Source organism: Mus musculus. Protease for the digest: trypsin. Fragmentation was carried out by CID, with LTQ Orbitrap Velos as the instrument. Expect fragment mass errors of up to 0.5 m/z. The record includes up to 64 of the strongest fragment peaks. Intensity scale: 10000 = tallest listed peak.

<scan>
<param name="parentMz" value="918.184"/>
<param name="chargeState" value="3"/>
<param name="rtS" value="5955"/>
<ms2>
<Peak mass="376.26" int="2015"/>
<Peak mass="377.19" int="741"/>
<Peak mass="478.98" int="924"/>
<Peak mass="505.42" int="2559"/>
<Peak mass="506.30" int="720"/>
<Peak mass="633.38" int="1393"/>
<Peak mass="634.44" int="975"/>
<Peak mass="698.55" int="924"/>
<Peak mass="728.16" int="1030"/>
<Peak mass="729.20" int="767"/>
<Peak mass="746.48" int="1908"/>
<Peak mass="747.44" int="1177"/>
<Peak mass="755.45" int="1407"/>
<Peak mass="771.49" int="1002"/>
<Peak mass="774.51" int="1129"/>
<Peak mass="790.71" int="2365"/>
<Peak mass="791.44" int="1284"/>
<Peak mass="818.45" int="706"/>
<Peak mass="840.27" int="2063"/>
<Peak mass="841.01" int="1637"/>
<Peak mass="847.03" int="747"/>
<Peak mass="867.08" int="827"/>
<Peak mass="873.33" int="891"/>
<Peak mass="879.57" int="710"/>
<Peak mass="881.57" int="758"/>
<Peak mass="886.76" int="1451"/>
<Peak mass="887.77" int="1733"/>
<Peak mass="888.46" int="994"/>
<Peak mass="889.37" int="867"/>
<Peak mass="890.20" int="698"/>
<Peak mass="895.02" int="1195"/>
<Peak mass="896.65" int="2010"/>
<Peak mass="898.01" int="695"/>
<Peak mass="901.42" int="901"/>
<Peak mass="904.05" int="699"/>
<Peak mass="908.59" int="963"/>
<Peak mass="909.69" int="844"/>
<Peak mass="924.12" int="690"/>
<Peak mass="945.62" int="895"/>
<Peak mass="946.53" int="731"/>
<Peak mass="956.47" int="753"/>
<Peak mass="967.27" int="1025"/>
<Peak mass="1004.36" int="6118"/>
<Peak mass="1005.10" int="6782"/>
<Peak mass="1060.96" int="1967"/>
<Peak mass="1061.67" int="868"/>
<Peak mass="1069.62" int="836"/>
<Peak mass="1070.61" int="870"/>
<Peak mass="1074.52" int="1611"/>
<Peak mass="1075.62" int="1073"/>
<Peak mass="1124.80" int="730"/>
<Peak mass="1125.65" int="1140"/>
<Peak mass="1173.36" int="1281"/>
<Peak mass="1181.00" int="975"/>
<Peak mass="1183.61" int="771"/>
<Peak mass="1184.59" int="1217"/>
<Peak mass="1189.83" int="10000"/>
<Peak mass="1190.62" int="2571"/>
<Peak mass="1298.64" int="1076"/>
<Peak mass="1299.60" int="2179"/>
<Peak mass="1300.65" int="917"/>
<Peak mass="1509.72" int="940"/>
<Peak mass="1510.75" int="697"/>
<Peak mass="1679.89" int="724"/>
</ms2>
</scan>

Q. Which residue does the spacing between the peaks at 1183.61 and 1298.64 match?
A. A gap of 115.03 fits aspartate (D), residue mass 115.03.

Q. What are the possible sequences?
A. [TMT6plex]-AAQASLNALNDPIAVEQALQEK[TMT6plex] [0.99]

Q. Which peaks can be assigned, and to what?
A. 376.26 (y1) | 505.42 (y2) | 633.38 (y3) | 746.48 (y4) | 945.62 (y6) | 1074.52 (y7) | 728.16 (y11 2+) | 771.49 (b6) | 956.47 (b8) | 478.98 (b8 2+) | 1069.62 (b9) | 1183.61 (b10) | 1298.64 (b11) | 698.55 (b12 2+) | 790.71 (b14 2+) | 840.27 (b15 2+) | 1004.36 (b18 2+) | 1060.96 (b19 2+) | 1124.80 (b20 2+) | 377.19 (y1 isotope) | 506.30 (y2 isotope) | 747.44 (y4 isotope) | 1075.62 (y7 isotope)

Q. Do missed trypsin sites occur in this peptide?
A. No site was missed.

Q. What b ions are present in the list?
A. b6, b8, b9, b10, b11, b12, b14, b15, b18, b19 and b20.

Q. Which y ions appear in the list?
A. y1, y2, y3, y4, y6, y7 and y11.

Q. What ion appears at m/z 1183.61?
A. What appears at m/z 1183.61 is b10, namely the first 10 residues (AAQASLNALN), charge 1+.